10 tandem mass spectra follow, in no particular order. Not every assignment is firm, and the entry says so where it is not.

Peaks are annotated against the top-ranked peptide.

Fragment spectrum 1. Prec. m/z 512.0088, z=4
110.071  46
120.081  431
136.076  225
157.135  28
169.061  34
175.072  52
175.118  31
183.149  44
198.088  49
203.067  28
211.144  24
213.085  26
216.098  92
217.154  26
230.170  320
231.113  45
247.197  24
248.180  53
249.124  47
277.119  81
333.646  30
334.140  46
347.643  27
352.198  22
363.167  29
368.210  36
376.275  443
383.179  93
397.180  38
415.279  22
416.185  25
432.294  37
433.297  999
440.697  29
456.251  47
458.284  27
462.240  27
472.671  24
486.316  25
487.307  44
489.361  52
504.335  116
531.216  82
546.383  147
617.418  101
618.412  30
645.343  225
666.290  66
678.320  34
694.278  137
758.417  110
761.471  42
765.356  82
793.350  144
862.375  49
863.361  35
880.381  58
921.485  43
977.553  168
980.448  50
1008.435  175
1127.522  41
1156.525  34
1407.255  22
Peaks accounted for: {"y(1)": 376.28, "y(2)": 433.30, "y(2)^2": 217.15, "y(3)": 546.38, "y(4)": 617.42, "y(6)": 761.47, "b(2)": 203.07, "b(4)": 416.19, "b(5)": 531.22, "b(6)": 694.28, "b(6)^2": 347.64, "b(7)": 793.35, "b(7)^2": 397.18, "b(8)": 880.38, "b(8)^2": 440.70, "b(9)": 1008.44, "b(8)-18": 862.38, "b(8)-17": 863.36, "a(2)": 175.07, "a(7)": 765.36, "a(9)": 980.45, "int. SQ-18": 198.09, "int. SQ": 216.10, "int. FE-28": 249.12, "int. FE": 277.12, "int. FEG": 334.14, "int. SQF": 363.17, "immonium F": 120.08, "immonium Y": 136.08, "cleaved tag": 230.17}
Hits:
  DSGRDYVSQFEGSALGK[+229.1629] - 99%
Error: -0.2 ppm
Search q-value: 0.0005
Order not shown by the fragments: D1-S2, G3-R4, F10-E11, G12-S13

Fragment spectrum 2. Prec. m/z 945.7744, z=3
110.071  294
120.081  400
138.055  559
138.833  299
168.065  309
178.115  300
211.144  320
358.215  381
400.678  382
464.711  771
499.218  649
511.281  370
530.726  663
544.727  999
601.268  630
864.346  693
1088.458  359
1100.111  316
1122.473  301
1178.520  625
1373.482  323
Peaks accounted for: {"y(8)": 864.35, "y(12)": 1178.52, "b(3)": 511.28, "b(5)^2": 400.68, "b(6)^2": 464.71, "b(7)": 1088.46, "b(7)^2": 544.73, "b(8)^2": 601.27, "int. LP": 211.14, "int. PLF": 358.22, "immonium H": 110.07, "immonium F": 120.08}
Hits:
  [+229.1629]-GSHC[+57.0215]EQC[+57.0215]LPLFVGSAVGGGTC[+57.0215]RPC[+57.0215] - 90%
Error: +3.2 ppm
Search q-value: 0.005
Peptide ends: one end was not made by the enzyme
Order not shown by the fragments: G1-H3, C4-E5, P9-V12, G13-V16, G17-C24

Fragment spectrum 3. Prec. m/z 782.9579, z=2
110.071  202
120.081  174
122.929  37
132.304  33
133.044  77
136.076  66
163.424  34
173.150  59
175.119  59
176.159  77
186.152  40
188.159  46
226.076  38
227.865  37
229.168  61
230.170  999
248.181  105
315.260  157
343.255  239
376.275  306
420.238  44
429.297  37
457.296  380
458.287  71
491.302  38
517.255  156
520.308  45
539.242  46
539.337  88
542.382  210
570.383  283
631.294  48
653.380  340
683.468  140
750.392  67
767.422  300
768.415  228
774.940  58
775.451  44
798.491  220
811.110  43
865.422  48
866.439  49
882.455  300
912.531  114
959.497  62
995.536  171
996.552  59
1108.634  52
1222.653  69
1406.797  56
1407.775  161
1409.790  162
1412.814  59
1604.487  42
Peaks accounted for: {"y(1)": 376.28, "y(2)": 539.34, "y(3)": 653.38, "y(4)": 767.42, "y(5)": 882.46, "y(6)": 995.54, "y(7)": 1108.63, "y(8)": 1222.65, "b(1)": 343.26, "b(2)": 457.30, "b(3)": 570.38, "b(4)": 683.47, "b(5)": 798.49, "b(6)": 912.53, "y(4)-17": 750.39, "y(5)-17": 865.42, "a(1)": 315.26, "a(2)": 429.30, "a(3)": 542.38, "immonium Y": 136.08, "cleaved tag": 230.17}
Hits:
  [+229.1629]-LNILN[+0.9840]NNYK[+229.1629] - 99%
Error: -0.9 ppm
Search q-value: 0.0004
Order not shown by the fragments: none

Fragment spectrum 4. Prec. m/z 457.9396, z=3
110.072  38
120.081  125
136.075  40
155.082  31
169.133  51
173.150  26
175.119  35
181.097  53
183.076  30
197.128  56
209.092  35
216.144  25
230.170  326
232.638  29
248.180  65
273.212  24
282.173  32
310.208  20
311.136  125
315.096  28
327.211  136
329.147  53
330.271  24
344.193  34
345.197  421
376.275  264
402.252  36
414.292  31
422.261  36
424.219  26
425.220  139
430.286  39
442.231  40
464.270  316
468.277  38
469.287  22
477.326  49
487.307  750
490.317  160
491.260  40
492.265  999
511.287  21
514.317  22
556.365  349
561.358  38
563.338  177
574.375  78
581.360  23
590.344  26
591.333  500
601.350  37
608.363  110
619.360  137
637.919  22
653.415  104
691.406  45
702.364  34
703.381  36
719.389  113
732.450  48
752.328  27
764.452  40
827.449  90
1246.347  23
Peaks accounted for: nothing assigned
Hits: unidentified

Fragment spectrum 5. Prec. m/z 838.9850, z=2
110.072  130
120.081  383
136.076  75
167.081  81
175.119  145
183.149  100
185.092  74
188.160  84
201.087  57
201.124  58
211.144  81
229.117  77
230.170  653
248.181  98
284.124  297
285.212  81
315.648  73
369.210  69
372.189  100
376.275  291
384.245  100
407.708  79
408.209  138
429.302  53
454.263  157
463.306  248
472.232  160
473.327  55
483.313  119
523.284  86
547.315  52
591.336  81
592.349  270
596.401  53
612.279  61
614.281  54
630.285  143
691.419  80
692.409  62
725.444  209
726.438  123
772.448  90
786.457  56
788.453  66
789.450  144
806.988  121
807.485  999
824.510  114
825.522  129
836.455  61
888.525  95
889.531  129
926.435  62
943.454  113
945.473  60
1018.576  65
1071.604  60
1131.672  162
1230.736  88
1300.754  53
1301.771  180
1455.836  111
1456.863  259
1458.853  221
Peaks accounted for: {"y(1)": 175.12, "y(6)": 692.41, "y(8)": 888.53, "y(12)": 1300.75, "b(3)": 547.32, "b(5)": 789.45, "y(7)-17": 772.45, "b(2)-64": 384.25, "b(3)-64": 483.31, "b(4)-64": 596.40, "b(5)-64": 725.44, "b(6)-64": 824.51, "prec-64^2": 806.99, "immonium F": 120.08, "cleaved tag": 230.17}
Hits:
  [+229.1629]-M[+15.9949]AVLEVPLLSGFR - 50%
  something else - 50%

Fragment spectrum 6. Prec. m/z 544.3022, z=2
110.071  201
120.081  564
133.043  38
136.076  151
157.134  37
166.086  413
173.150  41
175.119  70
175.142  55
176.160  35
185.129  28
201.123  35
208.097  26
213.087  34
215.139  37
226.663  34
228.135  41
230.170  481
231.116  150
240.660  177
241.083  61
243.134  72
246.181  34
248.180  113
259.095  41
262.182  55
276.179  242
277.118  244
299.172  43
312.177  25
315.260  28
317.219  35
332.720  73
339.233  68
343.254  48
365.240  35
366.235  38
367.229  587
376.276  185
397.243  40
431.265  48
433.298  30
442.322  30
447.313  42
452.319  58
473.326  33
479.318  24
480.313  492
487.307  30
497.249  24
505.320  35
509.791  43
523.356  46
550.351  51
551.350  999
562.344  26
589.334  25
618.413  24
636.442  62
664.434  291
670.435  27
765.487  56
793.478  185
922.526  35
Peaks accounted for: {"y(1)": 166.09, "b(1)": 367.23, "b(2)": 480.31, "b(3)": 551.35, "b(4)": 664.43, "b(4)^2": 332.72, "b(5)": 793.48, "b(5)^2": 397.24, "b(6)": 922.53, "y(2)-18": 277.12, "a(1)": 339.23, "a(2)": 452.32, "a(3)": 523.36, "a(4)": 636.44, "a(5)": 765.49, "int. LA-28": 157.13, "int. LA": 185.13, "int. LE-28": 215.14, "int. LE": 243.13, "immonium H": 110.07, "immonium F": 120.08, "cleaved tag": 230.17}
Hits:
  [+229.1629]-HLALEEF - 95%
Error: -1.3 ppm
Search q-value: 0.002
Peptide ends: one end was not made by the enzyme
Order not shown by the fragments: none

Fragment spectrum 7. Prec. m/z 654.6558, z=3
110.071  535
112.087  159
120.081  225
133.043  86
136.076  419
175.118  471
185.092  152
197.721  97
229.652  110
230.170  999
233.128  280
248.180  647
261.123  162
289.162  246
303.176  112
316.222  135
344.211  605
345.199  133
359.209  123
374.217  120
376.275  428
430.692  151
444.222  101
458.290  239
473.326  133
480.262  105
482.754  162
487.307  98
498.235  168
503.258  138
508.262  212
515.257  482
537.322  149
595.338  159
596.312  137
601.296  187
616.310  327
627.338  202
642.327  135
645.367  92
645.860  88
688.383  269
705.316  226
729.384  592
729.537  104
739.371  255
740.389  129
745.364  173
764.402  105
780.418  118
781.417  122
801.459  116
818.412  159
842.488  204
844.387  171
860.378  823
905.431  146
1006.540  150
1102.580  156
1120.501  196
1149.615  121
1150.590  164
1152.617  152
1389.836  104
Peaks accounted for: {"y(1)": 175.12, "y(2)": 289.16, "y(4)": 515.26, "y(5)": 616.31, "y(6)": 729.38, "y(7)": 842.49, "y(9)": 1102.58, "b(1)": 344.21, "b(4)": 745.36, "b(5)": 860.38, "b(7)": 1120.50, "y(4)-17": 498.24, "a(1)": 316.22, "immonium R-17": 112.09, "immonium C(cam)": 133.04, "immonium Y": 136.08, "cleaved tag": 230.17}
Hits:
  [+229.1629]-NP[+15.9949]C[+57.0215]QDPYILTPENR - 40%
  something else - 60%

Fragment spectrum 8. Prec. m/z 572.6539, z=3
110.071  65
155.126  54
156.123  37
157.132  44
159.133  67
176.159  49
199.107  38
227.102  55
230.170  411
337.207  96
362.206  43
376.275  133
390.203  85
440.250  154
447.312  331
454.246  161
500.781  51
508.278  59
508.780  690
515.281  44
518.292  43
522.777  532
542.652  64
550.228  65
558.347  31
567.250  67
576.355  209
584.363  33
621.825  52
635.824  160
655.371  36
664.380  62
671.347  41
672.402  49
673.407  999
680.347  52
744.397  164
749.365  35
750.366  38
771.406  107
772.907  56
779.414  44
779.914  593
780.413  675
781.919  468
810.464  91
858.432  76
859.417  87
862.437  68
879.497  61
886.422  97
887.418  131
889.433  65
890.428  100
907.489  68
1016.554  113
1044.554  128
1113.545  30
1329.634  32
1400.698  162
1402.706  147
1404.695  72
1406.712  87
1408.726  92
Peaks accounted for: nothing assigned
Hits: not identified

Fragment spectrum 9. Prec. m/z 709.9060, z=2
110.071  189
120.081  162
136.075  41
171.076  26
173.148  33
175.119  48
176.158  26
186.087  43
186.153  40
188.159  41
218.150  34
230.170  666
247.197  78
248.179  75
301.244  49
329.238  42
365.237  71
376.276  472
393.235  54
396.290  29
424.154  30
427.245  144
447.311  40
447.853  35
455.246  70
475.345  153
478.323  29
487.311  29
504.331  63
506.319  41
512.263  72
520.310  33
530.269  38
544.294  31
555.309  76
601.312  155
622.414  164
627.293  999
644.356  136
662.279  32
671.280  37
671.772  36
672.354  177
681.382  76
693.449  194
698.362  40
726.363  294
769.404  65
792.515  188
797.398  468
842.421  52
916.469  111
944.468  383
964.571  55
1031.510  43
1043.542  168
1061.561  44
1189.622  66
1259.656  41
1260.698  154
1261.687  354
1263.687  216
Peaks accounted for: {"y(1)": 376.28, "y(2)": 475.35, "y(3)": 622.41, "y(4)": 693.45, "y(5)": 792.52, "y(7)": 964.57, "b(3)": 455.25, "b(4)": 512.26, "b(5)": 627.29, "b(6)": 726.36, "b(7)": 797.40, "b(8)": 944.47, "b(9)": 1043.54, "a(7)": 769.40, "a(8)": 916.47, "int. GAG": 186.09, "immonium F": 120.08, "cleaved tag": 230.17}
Hits:
  [+229.1629]-D[-18.0106]GAGDVAFVK[+229.1629] - 85%
  something else - 15%
Error: +0.2 ppm
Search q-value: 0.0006
Order not shown by the fragments: D1-A3

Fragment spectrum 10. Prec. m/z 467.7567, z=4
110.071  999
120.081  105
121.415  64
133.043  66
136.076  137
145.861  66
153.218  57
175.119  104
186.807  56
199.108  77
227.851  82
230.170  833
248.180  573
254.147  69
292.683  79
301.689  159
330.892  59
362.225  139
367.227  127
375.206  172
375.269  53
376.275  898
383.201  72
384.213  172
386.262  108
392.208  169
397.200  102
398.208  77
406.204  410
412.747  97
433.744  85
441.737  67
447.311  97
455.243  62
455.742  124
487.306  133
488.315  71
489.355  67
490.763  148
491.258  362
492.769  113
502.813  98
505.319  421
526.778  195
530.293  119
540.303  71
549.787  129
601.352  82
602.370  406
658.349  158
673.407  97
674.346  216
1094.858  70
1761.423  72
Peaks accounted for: {"y(1)": 376.28, "y(2)": 505.32, "y(3)": 602.37, "y(3)^2": 301.69, "b(1)": 367.23, "b(2)": 530.29, "b(3)": 658.35, "b(4)^2": 406.20, "b(5)^2": 455.74, "b(6)^2": 491.26, "b(7)^2": 526.78, "b(10)^3": 455.24, "y(2)-18": 487.31, "y(3)-18^2": 292.68, "b(4)-18^2": 397.20, "immonium H": 110.07, "immonium Y": 136.08, "cleaved tag": 230.17}
Hits:
  [+229.1629]-HYQH[+15.9949]VAAVDPEK[+229.1629] - 70%
  something else - 30%

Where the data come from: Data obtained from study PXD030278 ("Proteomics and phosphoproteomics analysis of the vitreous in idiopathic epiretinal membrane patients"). The origin of the sample is Homo sapiens. Vitreous lysed with protease and phosphatase inhibitors, acetone-precipitated, trypsin-digested, TMT-labelled, high-pH RP fractionated into 9 fractions, IMAC phosphopeptide enrichment; nanoLC-MS/MS on Orbitrap Exploris 480 with FAIMS, DDA HCD. Conditions of this sample: material: vitreous humor. The protein sample was treated with trypsin for digestion. MS/MS on Orbitrap Exploris 480, fragmentation by HCD.